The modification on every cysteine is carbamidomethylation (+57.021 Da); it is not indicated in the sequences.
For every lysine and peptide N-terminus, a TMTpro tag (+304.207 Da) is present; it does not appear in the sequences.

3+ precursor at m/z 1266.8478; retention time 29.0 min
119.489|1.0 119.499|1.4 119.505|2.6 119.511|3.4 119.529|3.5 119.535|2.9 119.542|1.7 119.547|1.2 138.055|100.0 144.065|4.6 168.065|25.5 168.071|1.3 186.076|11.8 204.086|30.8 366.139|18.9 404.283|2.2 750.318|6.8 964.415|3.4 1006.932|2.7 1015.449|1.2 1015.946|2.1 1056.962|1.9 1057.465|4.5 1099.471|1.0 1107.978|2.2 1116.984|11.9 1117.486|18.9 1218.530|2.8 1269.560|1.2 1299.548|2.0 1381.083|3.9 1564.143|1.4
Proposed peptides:
1. VNGSCEDVDECATGGR, glycosylated (about 1769 Da of glycan, composition uncertain) [very likely, 90%]
Interpreted peaks:
119.489|1.0(none) 119.499|1.4(none) 119.505|2.6(none) 119.511|3.4(none) 119.529|3.5(none) 119.535|2.9(none) 119.542|1.7(none) 119.547|1.2(none) 138.055|100.0(HexNAc fragment oxonium) 144.065|4.6(HexNAc fragment oxonium) 168.065|25.5(HexNAc-2H2O oxonium) 168.071|1.3(none) 186.076|11.8(HexNAc-H2O oxonium) 204.086|30.8(HexNAc oxonium) 366.139|18.9(HexHexNAc oxonium) 404.283|2.2(b1) 750.318|6.8(y7) 964.415|3.4(y9) 1006.932|2.7(none) 1015.449|1.2(Y0^2) 1015.946|2.1(Y0^2 isotope) 1056.962|1.9(none) 1057.465|4.5(none) 1099.471|1.0(none) 1107.978|2.2(none) 1116.984|11.9(Y1^2) 1117.486|18.9(Y1^2 isotope) 1218.530|2.8(Y2^2) 1269.560|1.2(none) 1299.548|2.0(Y3^2) 1381.083|3.9(none) 1564.143|1.4(none)

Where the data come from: Species of origin: Homo sapiens. Experimental condition: material: aortic valve leaflet; extract: guanidine HCl extract, glycopeptide enriched (HILIC-Z); multiplexed groups: control valve, noncalcified and calcified regions of diseased valve, pooled reference. The proteins had been digested by trypsin. Recorded with HCD fragmentation (instrument: Orbitrap Ascend).